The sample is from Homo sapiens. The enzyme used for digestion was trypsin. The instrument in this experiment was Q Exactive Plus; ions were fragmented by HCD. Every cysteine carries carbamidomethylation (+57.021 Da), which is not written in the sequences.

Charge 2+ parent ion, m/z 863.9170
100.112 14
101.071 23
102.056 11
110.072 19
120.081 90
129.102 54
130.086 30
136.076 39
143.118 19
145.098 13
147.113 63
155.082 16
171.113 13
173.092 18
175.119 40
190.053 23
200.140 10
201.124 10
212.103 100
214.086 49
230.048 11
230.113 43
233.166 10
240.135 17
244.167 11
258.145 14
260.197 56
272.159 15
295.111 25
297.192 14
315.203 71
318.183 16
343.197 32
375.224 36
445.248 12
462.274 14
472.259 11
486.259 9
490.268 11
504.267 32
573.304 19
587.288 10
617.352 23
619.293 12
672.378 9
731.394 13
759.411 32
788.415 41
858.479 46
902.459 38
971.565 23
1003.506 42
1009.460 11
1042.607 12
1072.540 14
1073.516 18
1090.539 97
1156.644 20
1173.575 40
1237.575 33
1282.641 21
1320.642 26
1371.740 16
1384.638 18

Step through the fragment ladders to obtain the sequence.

A precursor at m/z 863.9170 with charge 2+ means a neutral mass of 1725.819 Da.

The y-ion series, read from the C-terminus, with a start of 19.018 (water plus a proton):
y1 147.113: +128.095 = K
y2 260.197: +113.084 = L/I
y3 375.224: +115.027 = D
y4 504.267: +129.043 = E
y5 617.352: +113.085 = L/I
y6 731.394: +114.042 = N
y7 788.415: +57.021 = G
y8 902.459: +114.044 = N
y9 1003.506: +101.047 = T
y10 1090.539: +87.033 = S
y11 1237.575: +147.036 = M(+15.99)
y12 1384.638: +147.063 = F
How far from the last y ion to MH+? 342.19 = maybe R + W; order not shown

b ions read from the N-terminal end; the starting point is a proton (1.007):
b2 173.092: +172.085 = maybe A + T; order not shown
b3 230.113: +57.021 = G
b4 343.197: +113.084 = L/I
b5 490.268: +147.071 = F

What the steps support is [172.085]GLFM(ox)STNGNLEDLK; they leave the rest open. Each L may be isoleucine.

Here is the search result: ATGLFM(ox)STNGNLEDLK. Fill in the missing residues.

AT accounts for the 172.085 gap (calc. 172.085).
Its calculated mass is 1725.824 Da, and the precursor gives 1725.819.

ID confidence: 0.99
Marked peaks: y1 at 147.113 | y2 at 260.197 | y3 at 375.224 | y4 at 504.267 | y5 at 617.352 | y6 at 731.394 | y7 at 788.415 | y8 at 902.459 | y9 at 1003.506 | y10 at 1090.539 | y11 at 1237.575 | y11++ at 619.293 | y12 at 1384.638 | b2 at 173.092 | b3 at 230.113 | b4 at 343.197 | b5 at 490.268 | y1-H2O at 129.102 | y1-NH3 at 130.086 | y4-H2O at 486.259 | y10-NH3 at 1073.516 | y11-CH4SO at 1173.575 | y11-CH4SO++ at 587.288 | y12-CH4SO at 1320.642 | b2-H2O at 155.082 | b3-H2O at 212.103 | b5-H2O at 472.259 | b6-CH4SO at 573.304 | a2 at 145.098 | a4 at 315.203 | a5 at 462.274 | internal-TGL at 272.159 | internal-FM(ox) at 295.111 | internal-GLF at 318.183 | immonium E at 102.056 | immonium F at 120.081
Apparently also in the isolation window: VASVSQNAIVSAAGNIAR (2+), giving b2 at 171.113 | y1 at 175.119 | b3 at 258.145 | y7 at 672.378 | y8 at 759.411 | y9 at 858.479 | y10 at 971.565 | y11 at 1042.607 | y12 at 1156.644 | y14 at 1371.740